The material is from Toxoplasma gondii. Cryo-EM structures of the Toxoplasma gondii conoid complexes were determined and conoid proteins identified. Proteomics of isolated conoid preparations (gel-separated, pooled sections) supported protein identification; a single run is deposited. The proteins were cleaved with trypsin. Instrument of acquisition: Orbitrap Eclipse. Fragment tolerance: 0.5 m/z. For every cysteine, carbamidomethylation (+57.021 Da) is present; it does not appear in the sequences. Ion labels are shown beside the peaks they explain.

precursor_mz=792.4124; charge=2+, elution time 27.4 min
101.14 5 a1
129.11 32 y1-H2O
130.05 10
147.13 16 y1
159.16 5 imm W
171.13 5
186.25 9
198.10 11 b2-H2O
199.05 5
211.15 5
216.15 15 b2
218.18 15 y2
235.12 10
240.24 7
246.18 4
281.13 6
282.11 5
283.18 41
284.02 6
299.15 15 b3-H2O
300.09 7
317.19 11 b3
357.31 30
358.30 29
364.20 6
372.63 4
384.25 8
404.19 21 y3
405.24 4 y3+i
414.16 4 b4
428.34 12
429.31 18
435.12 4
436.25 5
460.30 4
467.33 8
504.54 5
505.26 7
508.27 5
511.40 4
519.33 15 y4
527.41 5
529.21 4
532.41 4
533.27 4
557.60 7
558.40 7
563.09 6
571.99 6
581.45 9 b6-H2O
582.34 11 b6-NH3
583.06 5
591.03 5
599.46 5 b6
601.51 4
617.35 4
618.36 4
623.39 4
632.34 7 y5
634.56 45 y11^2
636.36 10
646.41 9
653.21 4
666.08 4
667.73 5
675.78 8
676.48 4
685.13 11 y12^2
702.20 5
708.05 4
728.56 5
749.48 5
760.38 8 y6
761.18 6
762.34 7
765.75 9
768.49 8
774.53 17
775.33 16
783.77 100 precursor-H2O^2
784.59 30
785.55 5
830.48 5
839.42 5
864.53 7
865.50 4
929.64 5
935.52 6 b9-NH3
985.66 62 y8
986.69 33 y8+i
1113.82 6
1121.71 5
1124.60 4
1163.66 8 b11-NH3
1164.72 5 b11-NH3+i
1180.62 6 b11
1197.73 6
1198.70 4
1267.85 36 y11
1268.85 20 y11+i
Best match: QSTPGKPQQIDWAK, probability 99%
PTMs: none | Cleavages seen: 10 of 13 | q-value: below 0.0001 | Protein match: Uncharacterized protein (TGME49_268830, S8F0X4) | Location: 53-66 | Organism: Toxoplasma gondii | Observed mass: 1582.810 Da | Stretches of unproven order: Q1-S2, G5-K6, P7-Q8